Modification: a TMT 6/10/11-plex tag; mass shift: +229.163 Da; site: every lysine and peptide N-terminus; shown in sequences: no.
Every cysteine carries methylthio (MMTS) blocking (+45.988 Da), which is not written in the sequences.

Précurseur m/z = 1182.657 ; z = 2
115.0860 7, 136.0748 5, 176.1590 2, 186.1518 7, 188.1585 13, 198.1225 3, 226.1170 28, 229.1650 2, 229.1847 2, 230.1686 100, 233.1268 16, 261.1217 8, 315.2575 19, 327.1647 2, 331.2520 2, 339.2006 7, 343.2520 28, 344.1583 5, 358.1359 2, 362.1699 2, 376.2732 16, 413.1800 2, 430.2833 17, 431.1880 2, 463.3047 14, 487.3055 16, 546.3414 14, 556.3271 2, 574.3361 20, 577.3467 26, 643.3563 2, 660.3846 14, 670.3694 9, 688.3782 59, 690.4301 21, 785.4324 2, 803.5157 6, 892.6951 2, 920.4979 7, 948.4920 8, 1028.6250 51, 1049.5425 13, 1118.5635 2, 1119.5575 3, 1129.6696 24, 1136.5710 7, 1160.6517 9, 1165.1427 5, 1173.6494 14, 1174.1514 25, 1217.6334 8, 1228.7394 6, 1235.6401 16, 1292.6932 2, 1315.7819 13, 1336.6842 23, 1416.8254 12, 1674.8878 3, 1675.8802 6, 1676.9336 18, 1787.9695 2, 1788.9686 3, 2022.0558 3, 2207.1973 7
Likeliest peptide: LSGSNPYTSVTPQIINSK
Probability: 99%
Alternatives: -
Elemental formula: C99[13C]8H176N24[15N]2O33
Calculated monoisotopic mass: 2363.3102 Da
Intensity explained: 91%
Bond coverage: 16 of 17
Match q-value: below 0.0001
Residues whose order the peaks leave open: P12-Q13
Peaks accounted for:
| m/z | ion |
|---|---|
| 230.1686 | whole tag |
| 688.3782 | b(5) |
| 1028.6250 | y(7) |
| 343.2520 | b(1) |
| 226.1170 | internal PQ |
| 577.3467 | y(3) |
| 1174.1514 | parent-17(2+) |
| 1129.6696 | y(8) |
| 1336.6842 | b(11) |
| 690.4301 | y(4) |
| 574.3361 | b(4) |
| 315.2575 | a(1) |
| 1676.9336 | y(13) |
| 430.2833 | b(2) |
| 1235.6401 | b(10) |
| 233.1268 | internal PY-28 |
| 376.2732 | y(1) |
| 487.3055 | b(3) |
| 660.3846 | a(5) |
| 463.3047 | y(2) |
| 546.3414 | a(4) |
| 1173.6494 | parent-18(2+) |
| 1049.5425 | b(8) |
| 1315.7819 | y(10) |
| 1416.8254 | y(11) |
| 670.3694 | b(5)-18 |
| 1217.6334 | b(10)-18 |
| 261.1217 | internal PY |
| 948.4920 | b(7) |
| 339.2006 | internal PQI |
| 1136.5710 | b(9) |
| 920.4979 | a(7) |
| 1228.7394 | y(9) |
| 803.5157 | y(5) |
| 344.1583 | internal PYT-18 |
| 136.0748 | Imm-Y |
| 1788.9686 | b(15) isotope |
| 2022.0558 | y(17) |
| 198.1225 | internal PQ-28 |
| 1674.8878 | b(14) |
| 1119.5575 | b(9)-18 isotope |
| 362.1699 | internal PYT |
| 785.4324 | b(6) |
| 1787.9695 | b(15) |
| 1118.5635 | b(9)-18 |
| 327.1647 | internal TPQ |
| 556.3271 | b(4)-18 |

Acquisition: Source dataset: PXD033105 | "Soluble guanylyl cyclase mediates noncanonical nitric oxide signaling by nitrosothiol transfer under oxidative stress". Organisms in this study: Mus musculus and Rattus norvegicus. Proteins digested with trypsin, TMT 10-plex labelled, pooled, high-pH RP fractionated; biotinylated (formerly S-nitrosated) peptides enriched by avidin affinity; nano-LC C18 on Orbitrap, data-dependent CID MS/MS. Cleaved with trypsin. Instrument | Q Exactive HF.